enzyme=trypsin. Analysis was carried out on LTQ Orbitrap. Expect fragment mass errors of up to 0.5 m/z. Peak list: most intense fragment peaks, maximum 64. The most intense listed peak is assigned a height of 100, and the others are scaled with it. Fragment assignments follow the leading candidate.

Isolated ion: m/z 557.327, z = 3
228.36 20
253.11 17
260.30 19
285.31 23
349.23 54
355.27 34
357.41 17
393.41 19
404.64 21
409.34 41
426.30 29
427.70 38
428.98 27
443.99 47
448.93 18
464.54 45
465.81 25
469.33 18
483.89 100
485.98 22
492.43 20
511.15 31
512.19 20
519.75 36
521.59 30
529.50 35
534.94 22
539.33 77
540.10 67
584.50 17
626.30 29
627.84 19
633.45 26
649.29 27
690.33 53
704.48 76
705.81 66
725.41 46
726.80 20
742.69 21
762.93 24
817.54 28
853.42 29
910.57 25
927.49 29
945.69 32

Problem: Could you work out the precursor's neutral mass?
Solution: Result 1668.959 Da; calc: (m/z − 1.00728) × 3.

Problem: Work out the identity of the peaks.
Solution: 260.30 y2+, 633.45 y5+, 704.48 y6+, 817.54 y7+, 409.34 y7++, 945.69 y8+, 626.30 b7+, 725.41 b8+, 853.42 b9+, 427.70 b9++, 483.89 b10++, 519.75 b11++, 649.29 b13++, 705.81 b14++, 355.27 y3-H2O+

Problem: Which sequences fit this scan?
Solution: KGAALNAVQIAEMLLK, probability 99%

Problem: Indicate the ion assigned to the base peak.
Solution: The peak at m/z 483.89 comes from b10++, that is, the first 10 residues (KGAALNAVQI), charge 2+.

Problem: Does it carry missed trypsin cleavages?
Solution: The peptide has 1, after K1.

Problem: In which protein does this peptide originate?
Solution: aspartate-semialdehyde dehydrogenase (Os03g0760700, A0A0P0W3B7), residues 360 to 375 (other genes whose proteins hold it: 1).

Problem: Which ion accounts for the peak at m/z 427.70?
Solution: m/z 427.70, ion b9++, the first 9 residues (KGAALNAVQ), charge 2+.